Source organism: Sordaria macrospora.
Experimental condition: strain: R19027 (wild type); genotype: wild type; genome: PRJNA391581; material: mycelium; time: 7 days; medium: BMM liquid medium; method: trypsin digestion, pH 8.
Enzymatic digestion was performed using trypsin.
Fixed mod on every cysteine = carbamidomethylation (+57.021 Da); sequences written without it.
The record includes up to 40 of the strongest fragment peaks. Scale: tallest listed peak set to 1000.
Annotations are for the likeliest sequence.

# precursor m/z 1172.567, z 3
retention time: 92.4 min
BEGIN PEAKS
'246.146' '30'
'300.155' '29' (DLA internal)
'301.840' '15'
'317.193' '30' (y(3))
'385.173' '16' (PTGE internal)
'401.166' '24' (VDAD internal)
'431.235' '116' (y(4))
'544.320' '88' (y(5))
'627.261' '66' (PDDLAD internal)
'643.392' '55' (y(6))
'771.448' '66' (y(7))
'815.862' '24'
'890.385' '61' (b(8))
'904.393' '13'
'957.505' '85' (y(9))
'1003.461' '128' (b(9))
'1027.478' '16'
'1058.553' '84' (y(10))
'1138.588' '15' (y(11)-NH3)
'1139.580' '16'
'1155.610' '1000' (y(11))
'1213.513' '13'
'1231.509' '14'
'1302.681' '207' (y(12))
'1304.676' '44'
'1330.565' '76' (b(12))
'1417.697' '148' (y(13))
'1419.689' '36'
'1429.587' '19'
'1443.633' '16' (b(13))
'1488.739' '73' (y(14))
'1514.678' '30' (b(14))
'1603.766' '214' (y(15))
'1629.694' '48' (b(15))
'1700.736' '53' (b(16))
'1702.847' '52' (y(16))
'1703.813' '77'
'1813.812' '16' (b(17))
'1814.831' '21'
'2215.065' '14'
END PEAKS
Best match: VTSEDDSRLPDDLADALVDADFPTGEQVINAAR, probability 99%
Mods: none; Calculated mass: 3514.6700 Da; Explained intensity: 89%; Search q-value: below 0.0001; Species: Sordaria macrospora; Order taken from the database: V1-R8, P10-D12, G25-E26, A31-R33